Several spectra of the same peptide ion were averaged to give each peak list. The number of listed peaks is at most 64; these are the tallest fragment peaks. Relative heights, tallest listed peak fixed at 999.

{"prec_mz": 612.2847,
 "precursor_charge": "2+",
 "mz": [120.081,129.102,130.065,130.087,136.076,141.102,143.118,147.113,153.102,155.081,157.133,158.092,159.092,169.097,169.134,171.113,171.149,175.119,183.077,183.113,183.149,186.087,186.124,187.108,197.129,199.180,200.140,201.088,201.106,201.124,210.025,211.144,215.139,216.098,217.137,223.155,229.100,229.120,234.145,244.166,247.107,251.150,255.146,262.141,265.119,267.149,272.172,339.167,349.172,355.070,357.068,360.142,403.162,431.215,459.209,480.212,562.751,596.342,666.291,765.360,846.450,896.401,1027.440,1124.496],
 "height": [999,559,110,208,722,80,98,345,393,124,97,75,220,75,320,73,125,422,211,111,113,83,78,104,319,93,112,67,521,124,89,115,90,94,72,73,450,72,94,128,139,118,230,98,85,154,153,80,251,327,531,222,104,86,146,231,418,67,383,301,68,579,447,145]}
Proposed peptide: VPMMVWMSDK 99%
Chemical formula: C54H86N12O14S3 | Theoretical neutral mass: 1222.5549 Da | Taxon: Escherichia coli
Peak labels: y(1)-H2O (129.102); y(1)-NH3 (130.087); y(1) (147.113); W immonium (159.092); a(2) (169.134); b(2) (197.129); y(2) (262.141); y(3) (349.172); int PMM (360.142); a(4) (431.215); b(4) (459.209); y(4) (480.212); y(9)²⁺ (562.751); y(5) (666.291); y(6) (765.360); y(7) (896.401); y(8) (1027.440); y(9) (1124.496)

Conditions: Sample: Escherichia coli. Fragmentation by HCD.